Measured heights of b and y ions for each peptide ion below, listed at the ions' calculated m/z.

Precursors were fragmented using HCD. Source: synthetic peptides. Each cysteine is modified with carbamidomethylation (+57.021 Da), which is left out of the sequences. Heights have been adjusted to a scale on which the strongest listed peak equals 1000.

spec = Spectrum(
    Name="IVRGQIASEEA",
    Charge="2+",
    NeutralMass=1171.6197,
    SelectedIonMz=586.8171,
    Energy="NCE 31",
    peaks=[(213.16, 30, "b(2)+"), (219.10, 200, "y(2)+"), (277.67, 20, "b(5)++"), (334.22, 70, "b(6)++"), (348.14, 40, "y(3)+"), (369.26, 70, "b(3)+"), (369.73, 70, "b(7)++"), (413.25, 100, "b(8)++"), (426.28, 10, "b(4)+"), (435.17, 60, "y(4)+"), (477.77, 90, "b(9)++"), (506.21, 30, "y(5)+"), (542.29, 60, "b(10)++"), (554.34, 260, "b(5)+"), (619.29, 30, "y(6)+"), (667.42, 510, "b(6)+"), (738.46, 1000, "b(7)+"), (825.49, 520, "b(8)+"), (954.54, 970, "b(9)+"), (960.47, 70, "y(9)+"), (1059.54, 20, "y(10)+"), (1083.58, 70, "b(10)+")]
)

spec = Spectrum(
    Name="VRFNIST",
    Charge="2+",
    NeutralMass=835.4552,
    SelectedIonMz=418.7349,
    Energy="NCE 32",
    peaks=[(120.07, 420, "y(1)+"), (207.10, 120, "y(2)+"), (256.18, 80, "b(2)+"), (259.15, 20, "b(4)++"), (403.25, 30, "b(3)+"), (517.29, 1000, "b(4)+"), (630.37, 350, "b(5)+"), (717.40, 100, "b(6)+")]
)

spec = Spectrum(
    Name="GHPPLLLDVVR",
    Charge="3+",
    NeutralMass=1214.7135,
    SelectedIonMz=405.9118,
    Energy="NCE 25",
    peaks=[(175.12, 50, "y(1)+"), (195.09, 40, "b(2)+"), (244.65, 10, "y(4)++"), (274.19, 120, "y(2)+"), (292.14, 20, "b(3)+"), (301.19, 110, "y(5)++"), (357.73, 10, "y(6)++"), (364.73, 30, "b(7)++"), (373.26, 270, "y(3)+"), (389.19, 40, "b(4)+"), (488.28, 1000, "y(4)+"), (502.28, 490, "b(5)+"), (511.32, 50, "y(9)++"), (601.37, 480, "y(5)+"), (615.36, 640, "b(6)+"), (714.45, 50, "y(6)+"), (728.45, 30, "b(7)+"), (843.47, 20, "b(8)+")]
)

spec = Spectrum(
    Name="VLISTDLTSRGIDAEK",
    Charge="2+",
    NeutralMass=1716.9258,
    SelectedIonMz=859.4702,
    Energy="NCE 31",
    peaks=[(147.11, 350, "y(1)+"), (213.16, 1000, "b(2)+"), (276.16, 170, "y(2)+"), (326.24, 190, "b(3)+"), (347.19, 460, "y(3)+"), (413.28, 60, "b(4)+"), (462.22, 180, "y(4)+"), (629.35, 70, "b(6)+"), (632.33, 80, "y(6)+"), (653.34, 130, "y(12)++"), (696.85, 340, "y(13)++"), (753.39, 900, "y(14)++"), (809.94, 190, "y(15)++"), (875.46, 160, "y(8)+"), (976.51, 260, "y(9)+"), (1089.59, 280, "y(10)+"), (1204.62, 220, "y(11)+"), (1256.72, 140, "b(12)+"), (1305.66, 230, "y(12)+"), (1371.75, 280, "b(13)+"), (1392.70, 560, "y(13)+"), (1505.78, 200, "y(14)+"), (1571.83, 80, "b(15)+")]
)

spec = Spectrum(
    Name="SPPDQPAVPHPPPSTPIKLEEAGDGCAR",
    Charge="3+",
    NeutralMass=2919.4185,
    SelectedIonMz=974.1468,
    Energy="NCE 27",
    peaks=[(185.09, 250, "b(2)+"), (463.21, 167, "y(4)+"), (525.23, 333, "b(5)+"), (706.29, 83, "y(7)+"), (708.35, 83, "y(13)++"), (792.39, 250, "b(8)+"), (899.44, 167, "y(17)++"), (947.97, 1000, "y(18)++"), (964.38, 167, "y(9)+"), (1026.50, 250, "b(10)+"), (1065.03, 500, "y(20)++"), (1077.46, 167, "y(10)+"), (1198.60, 583, "y(23)++"), (1368.67, 417, "y(26)++")]
)

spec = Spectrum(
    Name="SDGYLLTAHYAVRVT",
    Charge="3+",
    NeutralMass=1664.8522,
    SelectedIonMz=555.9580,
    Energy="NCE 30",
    peaks=[(110.07, 110, "H immonium"), (120.07, 170, "y(1)+"), (203.07, 420, "b(2)+"), (260.09, 240, "b(3)+"), (375.24, 70, "y(3)+"), (423.15, 60, "b(4)+"), (423.24, 330, "y(7)++"), (458.75, 110, "y(8)++"), (474.30, 60, "y(4)+"), (509.28, 340, "y(9)++"), (545.34, 210, "y(5)+"), (565.82, 710, "y(10)++"), (622.36, 1000, "y(11)++"), (703.89, 150, "y(12)++"), (708.40, 350, "y(6)+"), (732.40, 760, "y(13)++"), (789.92, 170, "y(14)++"), (845.46, 260, "y(7)+"), (916.50, 170, "y(8)+"), (1017.55, 260, "y(9)+"), (1130.63, 80, "y(10)+")]
)